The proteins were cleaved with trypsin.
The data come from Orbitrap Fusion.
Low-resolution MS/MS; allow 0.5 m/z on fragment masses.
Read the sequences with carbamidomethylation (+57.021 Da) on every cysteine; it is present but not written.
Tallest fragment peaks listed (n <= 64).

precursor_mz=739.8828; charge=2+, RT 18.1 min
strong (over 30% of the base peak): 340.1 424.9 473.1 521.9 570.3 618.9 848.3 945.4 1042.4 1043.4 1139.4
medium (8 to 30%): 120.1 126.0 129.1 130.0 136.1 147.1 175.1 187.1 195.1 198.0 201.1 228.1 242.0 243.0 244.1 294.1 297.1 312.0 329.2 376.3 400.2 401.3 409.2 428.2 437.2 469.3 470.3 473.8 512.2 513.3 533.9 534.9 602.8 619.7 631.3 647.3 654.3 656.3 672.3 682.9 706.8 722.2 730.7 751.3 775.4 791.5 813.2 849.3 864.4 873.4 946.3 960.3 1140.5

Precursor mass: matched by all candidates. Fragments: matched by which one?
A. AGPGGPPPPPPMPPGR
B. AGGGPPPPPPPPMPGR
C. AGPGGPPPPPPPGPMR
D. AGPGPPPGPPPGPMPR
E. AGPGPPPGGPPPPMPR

B, which is AGGGPPPPPPPPMPGR. How many b and y ions match? 17 for A, 20 for B, 16 for C, 7 for D and 6 for E.

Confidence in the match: 99%
Peak annotations: 175.1 = y1, 329.2 = y3, 654.3 = y6, 751.3 = y7, 848.3 = y8, 424.9 = y8++, 945.4 = y9, 473.1 = y9++, 1042.4 = y10, 521.9 = y10++, 1139.4 = y11, 570.3 = y11++, 618.9 = y12++, 647.3 = y13++, 129.1 = b2, 243.0 = b4, 340.1 = b5, 437.2 = b6, 631.3 = b8, 409.2 = a6, 312.0 = a5 or y3-NH3, 730.7 = parent-H2O++, 849.3 = y8 iso1, 946.3 = y9 iso1, 1043.4 = y10 iso1, 1140.5 = y11 iso1